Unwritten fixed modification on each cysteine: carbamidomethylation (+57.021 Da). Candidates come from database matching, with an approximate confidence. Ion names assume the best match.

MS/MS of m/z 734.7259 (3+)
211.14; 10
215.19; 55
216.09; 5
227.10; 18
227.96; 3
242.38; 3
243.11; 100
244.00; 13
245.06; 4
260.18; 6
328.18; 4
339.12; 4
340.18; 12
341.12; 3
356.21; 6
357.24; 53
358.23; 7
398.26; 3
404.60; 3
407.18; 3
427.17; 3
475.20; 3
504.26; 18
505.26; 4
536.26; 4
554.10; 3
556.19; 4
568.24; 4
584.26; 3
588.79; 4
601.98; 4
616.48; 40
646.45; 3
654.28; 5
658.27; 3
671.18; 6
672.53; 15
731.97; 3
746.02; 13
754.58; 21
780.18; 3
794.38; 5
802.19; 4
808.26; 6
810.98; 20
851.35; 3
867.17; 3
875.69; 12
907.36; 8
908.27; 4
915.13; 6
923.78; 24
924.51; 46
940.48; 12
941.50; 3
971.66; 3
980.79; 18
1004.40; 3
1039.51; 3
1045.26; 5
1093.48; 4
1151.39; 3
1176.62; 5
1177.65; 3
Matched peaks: 260.18 -> y2, 357.24 -> y3, 504.26 -> y4, 940.48 -> y7, 1039.51 -> y8, 1176.62 -> y9, 588.79 -> y9^2, 646.45 -> y10^2, 810.98 -> y13^2, 875.69 -> y14^2, 616.48 -> y15^3, 980.79 -> y16^2, 1045.26 -> y17^2, 243.11 -> b2, 356.21 -> b3, 227.10 -> b4^2, 340.18 -> y3-NH3, 215.19 -> a2, 328.18 -> a3, 754.58 -> y12^2 or y6, 923.78 -> b15^2 or y15^2, 358.23 -> y3 isotope, 505.26 -> y4 isotope, 941.50 -> y7 isotope, 1177.65 -> y9 isotope
Suggested sequence: IELPELSEDHVWHLFPIK
ID confidence: 0.99
Modifications: none
Calculated mass: 2201.1521 Da
Mass error: +1.7 ppm
Share of listed intensity explained: 67%
Bond coverage: 12 of 17
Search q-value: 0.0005
Source protein: 3-oxo-glucose-6-phosphate:glutamate aminotransferase (ntdA, O07566)
Protein positions: 337-354
Taxon: Bacillus subtilis
Measured neutral mass: 2201.156 Da
Order taken from the database: L6-E8, W12-L14, I17-K18

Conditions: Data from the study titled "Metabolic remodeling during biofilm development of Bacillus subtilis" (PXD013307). The material is from Bacillus subtilis subsp. subtilis NCIB 3610 = ATCC 6051 = DSM 10. Recorded for this sample: strain: NCIB 3610; material: pellicle biofilm cells; time: 32 h. The sample was digested using trypsin. The method of fragmentation was HCD. Low-resolution MS/MS; allow 0.5 m/z on fragment masses.